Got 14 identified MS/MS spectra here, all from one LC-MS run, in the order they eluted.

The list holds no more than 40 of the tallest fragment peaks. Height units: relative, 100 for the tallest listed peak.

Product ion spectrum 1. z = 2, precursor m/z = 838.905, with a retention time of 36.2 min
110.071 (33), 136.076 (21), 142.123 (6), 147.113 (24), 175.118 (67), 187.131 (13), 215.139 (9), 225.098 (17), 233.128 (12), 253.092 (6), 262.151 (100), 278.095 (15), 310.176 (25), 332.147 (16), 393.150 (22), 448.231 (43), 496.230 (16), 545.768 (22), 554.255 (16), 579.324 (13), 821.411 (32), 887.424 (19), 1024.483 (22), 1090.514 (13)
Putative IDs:
1. LTSHDVHSNVYNYK (almost certain, 99%)
Theoretical neutral mass: 1675.7954 Da | Protein: 60S ribosomal export protein NMD3 (NMD3, E1BTL9)
Annotation: imm(H) (110.071), y(2) (310.176), y(1) (147.113), b(10)++ (545.768), y(8) (1024.483), imm(Y) (136.076), y(7) (887.424), b(5) (554.255), b(9)++ (496.230), b(10) (1090.514), b(2) (215.139)

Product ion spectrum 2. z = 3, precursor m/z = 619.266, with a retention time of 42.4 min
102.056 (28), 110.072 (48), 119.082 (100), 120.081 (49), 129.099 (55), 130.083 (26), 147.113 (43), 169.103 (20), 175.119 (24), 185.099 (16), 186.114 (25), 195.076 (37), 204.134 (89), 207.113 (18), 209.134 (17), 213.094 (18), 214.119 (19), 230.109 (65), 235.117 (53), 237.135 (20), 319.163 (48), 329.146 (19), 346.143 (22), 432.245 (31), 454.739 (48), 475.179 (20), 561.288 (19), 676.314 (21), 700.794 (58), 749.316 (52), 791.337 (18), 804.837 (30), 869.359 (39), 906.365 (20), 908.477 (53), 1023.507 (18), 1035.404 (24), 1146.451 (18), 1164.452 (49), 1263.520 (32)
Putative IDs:
1. TQEPHVEEDDDELDGK (almost certain, 99%)
Theoretical neutral mass: 1854.7755 Da | Protein: Rho GDP dissociation inhibitor beta (ARHGDIB, F1NLT8)
Annotation: y(2) (204.134), y(12)++ (700.794), internal PH (235.117), y(13)++ (749.316), y(10) (1164.452), y(3) (319.163), imm(H) (110.072), y(1) (147.113), y(15)-NH3++ (869.359), y(11) (1263.520), y(4) (432.245), y(14)-H2O++ (804.837), imm(E) (102.056), y(9) (1035.404), y(6) (676.314), y(8) (906.365), internal HV (237.135), y(5) (561.288), y(10)-H2O (1146.451), y(7) (791.337)

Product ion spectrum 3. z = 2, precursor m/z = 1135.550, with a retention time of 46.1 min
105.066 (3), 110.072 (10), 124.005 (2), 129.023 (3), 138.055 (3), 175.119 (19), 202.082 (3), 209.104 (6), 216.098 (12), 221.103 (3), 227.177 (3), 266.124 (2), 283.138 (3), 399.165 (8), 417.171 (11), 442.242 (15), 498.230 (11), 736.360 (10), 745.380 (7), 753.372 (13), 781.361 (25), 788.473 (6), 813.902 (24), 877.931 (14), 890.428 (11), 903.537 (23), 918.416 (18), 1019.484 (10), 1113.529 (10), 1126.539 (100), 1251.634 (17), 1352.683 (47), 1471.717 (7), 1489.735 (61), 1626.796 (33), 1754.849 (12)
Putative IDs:
1. SQNSVQHHTDAYNTSNLVVR (highly likely, 90%)
Theoretical neutral mass: 2269.0836 Da
Annotation: prec-H2O++ (1126.539), y(13) (1489.735), y(12) (1352.683), y(14) (1626.796), b(7) (781.361), y(14)++ (813.902), y(1) (175.119), b(8) (918.416), y(11) (1251.634), y(15)++ (877.931), y(15) (1754.849), b(2) (216.098), b(4) (417.171), a(8) (890.428), b(5)-H2O (498.230), y(13)-H2O++ (736.360), imm(H) (110.072), b(4)-H2O (399.165), y(13)-H2O (1471.717), y(13)++ (745.380), y(7) (788.473), internal NS (202.082), internal QH (266.124)

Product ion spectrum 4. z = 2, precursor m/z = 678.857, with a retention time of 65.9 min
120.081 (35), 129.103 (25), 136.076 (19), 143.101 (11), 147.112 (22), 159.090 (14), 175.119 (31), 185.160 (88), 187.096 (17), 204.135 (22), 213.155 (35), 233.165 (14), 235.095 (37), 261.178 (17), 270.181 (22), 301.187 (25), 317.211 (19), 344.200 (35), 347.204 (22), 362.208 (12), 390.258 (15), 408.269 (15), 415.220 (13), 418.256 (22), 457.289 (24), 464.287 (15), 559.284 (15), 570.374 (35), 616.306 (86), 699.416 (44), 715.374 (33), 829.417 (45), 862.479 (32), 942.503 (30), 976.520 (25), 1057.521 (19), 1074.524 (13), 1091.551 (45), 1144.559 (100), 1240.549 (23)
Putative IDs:
1. VISDLNVGPDATR (almost certain, 99%)
Theoretical neutral mass: 1355.7045 Da | Protein: Collagen alpha-3(VI) chain (COL6A3, P15989)
Annotation: y(11) (1144.559), y(6) (616.306), y(8) (829.417), y(7) (715.374), y(1) (175.119), y(9) (942.503), y(3) (347.204), y(10) (1057.521), y(5) (559.284), b(4) (415.220)
Probable second peptide in the scan: LC[+45.9877]DNYEIRPGK, charge 2, m/z 677.32; its peaks: y(1) (147.112), y(2) (204.135), y(3) (301.187), y(4) (457.289), y(5) (570.374), y(6) (699.416), y(7) (862.479), y(8) (976.520), y(9) (1091.551), y(10) (1240.549)

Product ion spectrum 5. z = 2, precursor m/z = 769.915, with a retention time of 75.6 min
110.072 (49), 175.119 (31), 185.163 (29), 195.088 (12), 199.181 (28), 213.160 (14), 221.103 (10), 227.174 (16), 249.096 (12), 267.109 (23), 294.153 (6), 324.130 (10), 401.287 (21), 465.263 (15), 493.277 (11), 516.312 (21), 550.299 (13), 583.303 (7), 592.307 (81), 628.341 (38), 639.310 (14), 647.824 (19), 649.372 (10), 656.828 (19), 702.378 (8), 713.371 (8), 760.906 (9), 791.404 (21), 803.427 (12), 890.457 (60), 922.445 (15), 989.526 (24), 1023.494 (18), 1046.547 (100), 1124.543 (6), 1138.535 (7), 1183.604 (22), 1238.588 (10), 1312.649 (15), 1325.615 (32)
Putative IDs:
1. LIEHGVSTADDLLR (almost certain, 99%)
Theoretical neutral mass: 1537.8100 Da | Protein: Cytokine receptor-like factor 3 (CRLF3, A0A8V1ADY2)
Annotation: y(10) (1046.547), y(11)++ (592.307), y(8) (890.457), imm(H) (110.072), y(1) (175.119), a(2) (199.181), y(9) (989.526), internal EH (267.109), y(11) (1183.604), y(3) (401.287), y(4) (516.312), y(12)-H2O++ (647.824), y(12)++ (656.828), b(2) (227.174), y(12) (1312.649), b(5) (550.299), internal HG (195.088), internal EH-H2O (249.096), y(7) (803.427), b(4) (493.277), b(6) (649.372), internal EHG (324.130), prec-H2O++ (760.906), y(6) (702.378), y(13)++ (713.371), y(11)-H2O++ (583.303), b(11) (1138.535)

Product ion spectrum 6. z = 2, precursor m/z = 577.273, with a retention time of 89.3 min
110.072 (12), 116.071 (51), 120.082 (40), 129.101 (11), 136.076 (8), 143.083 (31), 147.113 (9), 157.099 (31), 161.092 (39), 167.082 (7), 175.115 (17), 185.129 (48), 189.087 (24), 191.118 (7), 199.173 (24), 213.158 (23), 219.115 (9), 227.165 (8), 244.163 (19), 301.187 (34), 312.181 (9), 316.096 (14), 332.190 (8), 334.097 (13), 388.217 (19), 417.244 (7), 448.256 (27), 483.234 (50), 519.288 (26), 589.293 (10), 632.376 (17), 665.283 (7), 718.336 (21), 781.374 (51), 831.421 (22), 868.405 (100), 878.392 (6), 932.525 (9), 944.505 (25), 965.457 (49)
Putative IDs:
1. STPSC[+45.9877]IAFGPK (almost certain, 99%)
Theoretical neutral mass: 1152.5308 Da | Protein: Heat shock 70 kDa protein 4 (HSPA4, A0A1D5PPF8)
Annotation: y(8) (868.405), y(7) (781.374), y(9)++ (483.234), y(9) (965.457), internal IA (185.129), imm(F) (120.082), a(2) (161.092), y(3) (301.187), y(4) (448.256), y(5) (519.288), b(2) (189.087), y(2) (244.163), y(6) (632.376), y(1)-H2O (129.101), y(1) (147.113), internal AF (219.115), internal AF-CO (191.118), internal PSC[+45.9877]IAF (665.283)

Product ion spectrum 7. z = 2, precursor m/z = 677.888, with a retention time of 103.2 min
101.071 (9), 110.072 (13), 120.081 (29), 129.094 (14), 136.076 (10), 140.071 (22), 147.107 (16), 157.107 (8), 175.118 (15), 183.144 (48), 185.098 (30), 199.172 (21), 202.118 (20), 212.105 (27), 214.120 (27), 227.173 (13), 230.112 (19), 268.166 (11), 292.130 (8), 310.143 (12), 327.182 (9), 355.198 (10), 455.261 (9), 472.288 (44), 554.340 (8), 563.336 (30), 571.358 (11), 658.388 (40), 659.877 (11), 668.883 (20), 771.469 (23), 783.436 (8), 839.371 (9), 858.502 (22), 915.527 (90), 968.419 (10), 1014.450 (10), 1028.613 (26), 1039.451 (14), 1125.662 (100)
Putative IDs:
1. QTPLGSLSVPLSR (almost certain, 99%)
Theoretical neutral mass: 1353.7616 Da | Protein: Extended synaptotagmin-1 (ESYT1, A0A8V1A0A0)
Annotation: y(11) (1125.662), y(9) (915.527), y(4) (472.288), y(6) (658.388), y(11)++ (563.336), b(2)-H2O (212.105), y(10) (1028.613), y(7) (771.469), y(8) (858.502), a(2) (202.118), prec-H2O++ (668.883), b(2) (230.112), y(1) (175.118), b(3)-NH3 (310.143), y(5) (571.358), internal PLG (268.166), internal PLGS (355.198), a(1) (101.071), y(4)-NH3 (455.261), y(1)-H2O (157.107)

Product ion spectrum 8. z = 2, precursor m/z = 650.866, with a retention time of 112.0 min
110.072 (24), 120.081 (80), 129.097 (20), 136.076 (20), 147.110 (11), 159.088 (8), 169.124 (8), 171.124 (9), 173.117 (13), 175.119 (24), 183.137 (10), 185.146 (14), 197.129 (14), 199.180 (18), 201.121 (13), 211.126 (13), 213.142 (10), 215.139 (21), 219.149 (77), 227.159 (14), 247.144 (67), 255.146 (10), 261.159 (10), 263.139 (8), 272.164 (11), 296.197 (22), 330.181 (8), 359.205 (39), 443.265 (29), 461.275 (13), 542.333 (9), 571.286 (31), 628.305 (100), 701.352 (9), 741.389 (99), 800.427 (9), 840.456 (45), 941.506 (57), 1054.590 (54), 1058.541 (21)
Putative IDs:
1. FVLTVLGPDSPR (almost certain, 99%)
Theoretical neutral mass: 1299.7187 Da | Protein: Band 3 anion transport protein (SLC4A1, P15575)
Annotation: y(6) (628.305), y(7) (741.389), imm(F) (120.081), a(2) (219.149), b(2) (247.144), y(9) (941.506), y(10) (1054.590), y(8) (840.456), y(3) (359.205), y(5) (571.286), b(4)-H2O (443.265), y(1) (175.119), internal LT (215.139), internal LT-H2O (197.129), b(4) (461.275), internal TV (201.121), y(2)-NH3 (255.146), b(5)-H2O (542.333)

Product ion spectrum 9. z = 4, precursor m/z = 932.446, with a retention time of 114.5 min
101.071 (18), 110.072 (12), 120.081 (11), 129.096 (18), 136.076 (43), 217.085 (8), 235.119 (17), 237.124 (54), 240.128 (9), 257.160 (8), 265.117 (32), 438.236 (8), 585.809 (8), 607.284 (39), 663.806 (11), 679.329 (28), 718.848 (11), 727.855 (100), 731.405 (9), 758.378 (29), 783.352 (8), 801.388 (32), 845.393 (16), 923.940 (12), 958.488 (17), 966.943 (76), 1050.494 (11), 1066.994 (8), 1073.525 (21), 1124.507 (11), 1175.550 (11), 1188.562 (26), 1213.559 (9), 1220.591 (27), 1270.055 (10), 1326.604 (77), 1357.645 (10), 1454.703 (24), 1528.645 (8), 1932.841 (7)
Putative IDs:
1. TYQKPIIQSEYGADSIPGLHSDPPAMFSEEYQK (highly likely, 90%)
Theoretical neutral mass: 3725.7559 Da
Annotation: y(11) (1326.604), y(17)++ (966.943), a(2) (237.124), imm(Y) (136.076), internal PGLHSD (607.284), b(2) (265.117), y(22)++ (1188.562), imm(Q) (101.071), imm(H) (110.072), y(20)++ (1124.507), imm(F) (120.081), y(11)++ (663.806), y(23)++ (1270.055), b(6) (731.405), y(6) (783.352), y(13) (1528.645), y(2)-H2O (257.160), y(19)++ (1066.994), b(10)-H2O++ (585.809), y(3) (438.236)

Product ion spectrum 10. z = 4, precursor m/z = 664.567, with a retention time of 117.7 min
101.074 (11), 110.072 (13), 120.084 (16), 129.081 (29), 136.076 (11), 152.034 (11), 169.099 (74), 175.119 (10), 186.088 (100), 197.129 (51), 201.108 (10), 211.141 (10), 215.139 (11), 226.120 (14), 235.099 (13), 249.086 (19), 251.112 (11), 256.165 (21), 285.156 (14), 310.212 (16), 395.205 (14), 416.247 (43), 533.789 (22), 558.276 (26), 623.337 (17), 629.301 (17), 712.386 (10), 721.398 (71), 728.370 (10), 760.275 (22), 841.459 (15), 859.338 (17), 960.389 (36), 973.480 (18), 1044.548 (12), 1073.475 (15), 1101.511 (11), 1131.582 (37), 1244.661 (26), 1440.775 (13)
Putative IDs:
1. HSAVYPTQEELEAVQNMVSHTER (highly likely, 90%)
Theoretical neutral mass: 2654.2395 Da | Protein: Interleukin enhancer binding factor 3-like protein (ILF3, I3VQH4)
Annotation: y(5) (629.301), b(4) (395.205), imm(H) (110.072), y(9) (1101.511), imm(Y) (136.076), y(1) (175.119), y(6) (728.370)

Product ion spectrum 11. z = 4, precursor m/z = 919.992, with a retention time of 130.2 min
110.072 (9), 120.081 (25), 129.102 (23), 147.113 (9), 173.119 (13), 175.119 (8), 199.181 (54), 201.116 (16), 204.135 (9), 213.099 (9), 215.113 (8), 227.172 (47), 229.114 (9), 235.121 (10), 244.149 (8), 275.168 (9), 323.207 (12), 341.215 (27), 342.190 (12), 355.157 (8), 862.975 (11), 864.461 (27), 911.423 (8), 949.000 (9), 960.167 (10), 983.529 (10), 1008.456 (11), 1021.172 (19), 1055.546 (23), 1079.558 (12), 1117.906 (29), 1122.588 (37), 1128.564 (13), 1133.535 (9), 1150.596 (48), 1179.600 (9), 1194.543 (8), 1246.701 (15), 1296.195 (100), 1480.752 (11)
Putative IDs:
1. IIVDASEATSVPHIYAIGDITEGRPELTPTAIAAGK (highly likely, 90%)
Theoretical neutral mass: 3675.9360 Da | Protein: thioredoxin-disulfide reductase (NADPH) (TXNRD2, A0A8V1A0M7)
Annotation: y(25)++ (1296.195), a(2) (199.181), b(2) (227.172), y(22)++ (1122.588), y(33)+++ (1117.906), y(25)+++ (864.461), y(1)-H2O (129.102), y(32)+++ (1079.558), y(17)++ (862.975), y(28)+++ (960.167), y(1) (147.113), y(19)++ (949.000), y(2) (204.135), imm(H) (110.072), y(3) (275.168)

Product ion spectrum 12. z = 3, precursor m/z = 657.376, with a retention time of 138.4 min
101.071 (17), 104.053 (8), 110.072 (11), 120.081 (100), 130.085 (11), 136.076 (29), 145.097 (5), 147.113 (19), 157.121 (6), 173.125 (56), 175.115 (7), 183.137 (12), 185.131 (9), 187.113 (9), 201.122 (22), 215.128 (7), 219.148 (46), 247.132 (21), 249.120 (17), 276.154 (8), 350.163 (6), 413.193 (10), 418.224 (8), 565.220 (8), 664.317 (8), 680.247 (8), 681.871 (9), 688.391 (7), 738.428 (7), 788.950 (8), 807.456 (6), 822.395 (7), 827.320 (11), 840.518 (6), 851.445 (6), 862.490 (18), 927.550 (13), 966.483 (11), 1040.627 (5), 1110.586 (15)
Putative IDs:
1. FVFTLAGGHISPILVAAEK (almost certain, 99%)
Theoretical neutral mass: 1969.1037 Da | Protein: 2-hydroxyacyl-CoA lyase 2 (ILVBL, A0A8V0X9N1)
Annotation: imm(F) (120.081), a(2) (219.148), internal IS (201.122), y(1) (147.113), y(17)++ (862.490), y(9) (927.550), y(1)-NH3 (130.085), imm(H) (110.072), y(16)++ (788.950), y(4) (418.224), y(2) (276.154), y(15)++ (738.428), y(8) (840.518), y(10) (1040.627)

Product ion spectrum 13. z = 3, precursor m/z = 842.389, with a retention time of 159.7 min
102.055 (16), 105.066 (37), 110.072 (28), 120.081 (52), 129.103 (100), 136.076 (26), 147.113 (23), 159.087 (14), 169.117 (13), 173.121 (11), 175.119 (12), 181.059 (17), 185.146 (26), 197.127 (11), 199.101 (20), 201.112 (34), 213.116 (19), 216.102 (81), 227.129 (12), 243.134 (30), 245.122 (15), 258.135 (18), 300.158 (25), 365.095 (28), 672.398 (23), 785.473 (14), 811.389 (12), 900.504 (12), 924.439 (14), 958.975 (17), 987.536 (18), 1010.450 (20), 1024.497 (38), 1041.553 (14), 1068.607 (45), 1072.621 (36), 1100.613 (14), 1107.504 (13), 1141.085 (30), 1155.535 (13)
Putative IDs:
1. SQC[+45.9877]IMEAEFDEKPADLPSLVEK (highly likely, 90%)
Theoretical neutral mass: 2524.1535 Da | Protein: Albumin (ALB, P19121)
Annotation: y(1)-H2O (129.103), b(2) (216.102), imm(F) (120.081), y(10) (1068.607), y(18)++ (1024.497), b(3) (365.095), internal ADL (300.158), y(6) (672.398), y(1) (147.113), y(17)++ (958.975), imm(E) (102.055), y(7) (785.473), y(20)++ (1155.535), y(8) (900.504)

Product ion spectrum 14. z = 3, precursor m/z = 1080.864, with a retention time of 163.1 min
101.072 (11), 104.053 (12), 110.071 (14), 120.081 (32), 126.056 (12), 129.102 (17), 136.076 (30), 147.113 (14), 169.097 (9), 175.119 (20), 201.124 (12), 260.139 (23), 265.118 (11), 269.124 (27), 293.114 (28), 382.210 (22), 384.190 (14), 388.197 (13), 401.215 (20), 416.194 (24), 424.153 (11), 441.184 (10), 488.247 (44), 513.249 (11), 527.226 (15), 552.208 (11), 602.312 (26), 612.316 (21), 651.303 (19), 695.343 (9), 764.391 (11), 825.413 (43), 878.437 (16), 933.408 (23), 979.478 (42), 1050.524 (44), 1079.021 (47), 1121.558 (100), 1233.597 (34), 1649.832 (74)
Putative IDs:
1. YEMQPQGVMVSIVEPGNFIAATNLYSPER (almost certain, 99%)
Theoretical neutral mass: 3239.5631 Da | Protein: D-beta-hydroxybutyrate dehydrogenase, mitochondrial (BDH1A, A0A8V0YU17)
Annotation: y(10) (1121.558), y(15) (1649.832), y(9) (1050.524), y(4) (488.247), y(15)++ (825.413), y(8) (979.478), imm(F) (120.081), imm(Y) (136.076), b(2) (293.114), internal PGN (269.124), internal QGVM (416.194), b(8) (933.408), internal PQGV (382.210), internal PQGVMV (612.316), y(3) (401.215), y(1) (175.119), y(5) (651.303), y(7) (878.437), y(3)-NH3 (384.190), internal SI (201.124), imm(M) (104.053), internal PQGVM (513.249), y(6) (764.391), b(3) (424.153), a(2) (265.118), imm(Q) (101.072), b(4) (552.208)

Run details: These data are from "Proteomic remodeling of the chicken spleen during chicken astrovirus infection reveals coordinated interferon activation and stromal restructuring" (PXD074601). The sample analysed here came from Gallus gallus. Spleen homogenized in SDS buffer, FASP digestion with trypsin/LysC after TCEP reduction and MMTS alkylation; nanoAcquity UPLC RP-18 160 min gradient, Q Exactive, data-dependent top-12 MS/MS, label-free quantification. Sample details: strain: specific-pathogen-free White Leghorn; material: spleen; time: 4 days post-infection. Proteins were subjected to digestion with trypsin. Note that the instrument was Q Exactive.